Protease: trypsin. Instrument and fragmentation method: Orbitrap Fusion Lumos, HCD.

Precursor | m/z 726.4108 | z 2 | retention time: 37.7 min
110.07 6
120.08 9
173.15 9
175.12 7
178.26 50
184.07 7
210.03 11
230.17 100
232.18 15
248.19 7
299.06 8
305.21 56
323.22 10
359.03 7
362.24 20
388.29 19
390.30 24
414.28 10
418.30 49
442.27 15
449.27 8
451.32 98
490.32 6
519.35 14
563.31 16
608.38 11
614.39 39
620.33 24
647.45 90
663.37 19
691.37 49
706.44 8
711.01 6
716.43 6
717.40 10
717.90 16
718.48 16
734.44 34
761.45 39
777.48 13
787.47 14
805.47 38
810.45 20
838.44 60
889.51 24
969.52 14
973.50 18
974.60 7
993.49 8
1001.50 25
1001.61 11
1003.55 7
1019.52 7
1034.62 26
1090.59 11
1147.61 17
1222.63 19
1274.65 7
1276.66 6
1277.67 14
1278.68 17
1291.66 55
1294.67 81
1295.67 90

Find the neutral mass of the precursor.
It is 1450.807 Da, since (m/z − 1.00728) × 2 gives that value.

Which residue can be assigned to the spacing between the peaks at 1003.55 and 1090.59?
Gap of 87.04 observed, consistent with residue mass 87.03 for serine (S).

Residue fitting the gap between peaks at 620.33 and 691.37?
The gap comes to 71.04. The residue that fits is alanine (A), residue mass 71.04.

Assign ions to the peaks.
451.32 = y1 +K(+304.21); 614.39 = y2 +Y; 761.45 = y3 +F; 889.51 = y5 +GA; 1003.55 = y6 +N; 1090.59 = y7 +S; 362.24 = b1 +(+304.21)-G; 449.27 = b2 +S; 563.31 = b3 +N; 620.33 = b4 +G; 691.37 = b5 +A; 838.44 = b6 +F; 1001.50 = b7 +Y; 663.37 = a5; 810.45 = a6; 973.50 = a7; 717.40 = precursor-H2O 2+; 717.90 = precursor-NH3 2+; 120.08 = immonium F; 305.21 = cleaved tag

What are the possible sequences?
1. (+304.21)-GSNGAFYK(+304.21) [high]

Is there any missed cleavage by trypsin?
No missed cleavages.

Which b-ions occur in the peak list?
b1, b2, b3, b4, b5, b6 and b7.

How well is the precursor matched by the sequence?
Compared with the calculated m/z (726.4106), the error amounts to +0.3 ppm.

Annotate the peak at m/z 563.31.
The ion at m/z 563.31 is b3, corresponding to the first 3 residues (GSN), charge 1+.